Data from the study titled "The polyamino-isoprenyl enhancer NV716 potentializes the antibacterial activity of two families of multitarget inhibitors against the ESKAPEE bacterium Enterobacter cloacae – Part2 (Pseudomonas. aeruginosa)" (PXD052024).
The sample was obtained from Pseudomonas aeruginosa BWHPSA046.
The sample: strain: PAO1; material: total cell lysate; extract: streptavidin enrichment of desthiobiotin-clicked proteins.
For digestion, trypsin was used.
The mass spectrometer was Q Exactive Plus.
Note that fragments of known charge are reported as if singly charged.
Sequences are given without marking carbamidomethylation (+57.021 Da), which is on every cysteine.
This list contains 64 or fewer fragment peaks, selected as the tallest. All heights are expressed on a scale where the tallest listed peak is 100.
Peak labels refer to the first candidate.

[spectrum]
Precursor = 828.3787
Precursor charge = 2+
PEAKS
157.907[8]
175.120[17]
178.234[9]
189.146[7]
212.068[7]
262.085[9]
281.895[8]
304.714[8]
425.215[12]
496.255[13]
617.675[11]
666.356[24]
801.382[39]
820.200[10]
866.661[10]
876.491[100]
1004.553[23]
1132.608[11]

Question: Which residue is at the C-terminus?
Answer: R (arginine).

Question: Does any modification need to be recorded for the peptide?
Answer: Yes, the peptide is modified: oxidation on M2 and oxidation on M3.

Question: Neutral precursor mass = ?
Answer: 1654.743 Da, the result of (m/z minus 1.00728) times 2.

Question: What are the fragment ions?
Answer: y1 (175.120), y3 (425.215), y4 (496.255), y6 (666.356), y8 (876.491), y9 (1004.553), y11 (1132.608), b2 (262.085)

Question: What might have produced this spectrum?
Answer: NM(+15.99)M(+15.99)DGAQPIGLASYR, near certain

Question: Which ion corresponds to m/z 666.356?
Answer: m/z 666.356: y6, the last 6 residues (GLASYR), charge 1+.

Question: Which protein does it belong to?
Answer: Aminopeptidase P family protein (pepQ, A0A072ZEM5), residues 19 to 33; it is shared, with other genes numbering 3.

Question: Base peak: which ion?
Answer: The ion y8 gives the peak at m/z 876.491; it corresponds to the last 8 residues (PIGLASYR), charge 1+.

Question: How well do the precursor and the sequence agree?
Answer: We calculate m/z 828.3794, so the error is -0.9 ppm.